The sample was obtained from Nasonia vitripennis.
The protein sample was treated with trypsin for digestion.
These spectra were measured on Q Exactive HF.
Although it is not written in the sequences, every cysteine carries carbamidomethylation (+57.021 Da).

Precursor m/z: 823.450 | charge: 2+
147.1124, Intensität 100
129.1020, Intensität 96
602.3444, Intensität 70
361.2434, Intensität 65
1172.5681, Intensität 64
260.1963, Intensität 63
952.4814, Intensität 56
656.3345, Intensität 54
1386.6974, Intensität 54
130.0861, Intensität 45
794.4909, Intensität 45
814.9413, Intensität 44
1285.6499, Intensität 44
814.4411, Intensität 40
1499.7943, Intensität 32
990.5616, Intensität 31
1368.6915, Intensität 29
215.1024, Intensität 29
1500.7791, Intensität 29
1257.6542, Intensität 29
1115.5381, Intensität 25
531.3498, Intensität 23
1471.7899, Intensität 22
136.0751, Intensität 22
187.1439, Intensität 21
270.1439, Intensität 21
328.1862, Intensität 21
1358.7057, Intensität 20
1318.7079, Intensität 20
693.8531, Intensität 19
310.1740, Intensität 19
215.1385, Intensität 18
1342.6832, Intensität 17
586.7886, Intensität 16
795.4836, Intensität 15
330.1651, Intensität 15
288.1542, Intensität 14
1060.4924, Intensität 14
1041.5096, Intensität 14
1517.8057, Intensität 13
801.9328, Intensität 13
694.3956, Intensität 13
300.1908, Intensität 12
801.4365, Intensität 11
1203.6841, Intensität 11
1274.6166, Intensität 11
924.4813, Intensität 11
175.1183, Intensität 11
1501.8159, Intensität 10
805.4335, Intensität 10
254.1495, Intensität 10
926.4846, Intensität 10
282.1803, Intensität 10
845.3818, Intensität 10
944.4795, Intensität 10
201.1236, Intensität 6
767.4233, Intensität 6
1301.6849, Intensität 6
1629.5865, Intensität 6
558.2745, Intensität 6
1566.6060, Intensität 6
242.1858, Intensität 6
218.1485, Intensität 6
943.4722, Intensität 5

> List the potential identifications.
1. [Acetyl]-ATIDGRPAQYGLTLK	99%

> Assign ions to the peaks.
129.1020	y1-H2O
130.0861	y1-NH3
136.0751	imm. Y
147.1124	y1
187.1439	int. TI-CO
215.1024	b2
215.1385	int. TI
242.1858	y2-H2O
260.1963	y2
300.1908	a3
310.1740	b3-H2O
328.1862	b3
330.1651	int. TID
361.2434	y3
531.3498	y5
558.2745	b10++
586.7886	b11++
602.3444	y11++
656.3345	b6
693.8531	b13++
814.4411	precursor-H2O++
814.9413	precursor-NH3++
924.4813	a9
952.4814	b9
990.5616	y9
1115.5381	b10
1172.5681	b11
1203.6841	y11
1257.6542	a12
1285.6499	b12
1301.6849	y12-NH3
1318.7079	y12
1358.7057	a13
1368.6915	b13-H2O
1386.6974	b13
1471.7899	a14
1499.7943	b14

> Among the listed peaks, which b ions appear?
b2, b3, b6, b9, b10, b11, b12, b13 and b14.

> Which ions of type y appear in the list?
y1, y2, y3, y5, y9, y11 and y12.

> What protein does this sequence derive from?
Calcium-transporting ATPase (A0A7M7QSD3), residues 2 to 16; it is shared, with other genes numbering 6.

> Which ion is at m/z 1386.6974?
m/z 1386.6974 = b13; the first 13 residues (ATIDGRPAQYGLT), charge 1+.